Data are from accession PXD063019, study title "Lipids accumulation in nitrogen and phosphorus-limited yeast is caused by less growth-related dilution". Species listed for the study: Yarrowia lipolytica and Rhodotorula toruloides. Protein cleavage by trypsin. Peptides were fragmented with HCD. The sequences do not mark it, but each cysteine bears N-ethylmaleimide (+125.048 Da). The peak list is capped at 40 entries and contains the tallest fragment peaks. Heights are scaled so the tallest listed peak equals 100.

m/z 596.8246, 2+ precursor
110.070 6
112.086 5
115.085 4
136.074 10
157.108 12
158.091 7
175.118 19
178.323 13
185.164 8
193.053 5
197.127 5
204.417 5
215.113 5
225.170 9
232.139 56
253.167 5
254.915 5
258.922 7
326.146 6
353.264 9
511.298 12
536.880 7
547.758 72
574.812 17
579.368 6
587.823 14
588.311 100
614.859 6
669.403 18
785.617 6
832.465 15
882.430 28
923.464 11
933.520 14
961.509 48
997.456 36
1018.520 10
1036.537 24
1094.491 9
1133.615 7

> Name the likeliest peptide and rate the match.
RLQTGLYEGR
Est. probability: 99%

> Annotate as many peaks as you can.
- 175.118: y1
- 232.139: y2
- 923.464: y8
- 1036.537: y9
- 669.403: b6
- 832.465: b7
- 961.509: b8
- 1018.520: b9
- 157.108: y1-H2O
- 158.091: y1-NH3
- 215.113: y2-NH3
- 253.167: b2-NH3
- 587.823: p-H2O++
- 588.311: p-NH3++
- 112.086: imm. R-NH3
- 136.074: imm. Y

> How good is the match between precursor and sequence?
Computed m/z 596.8253, giving -1.1 ppm error.

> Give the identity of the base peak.
The peak at m/z 588.311 is p-NH3++: the whole peptide after loss of ammonia.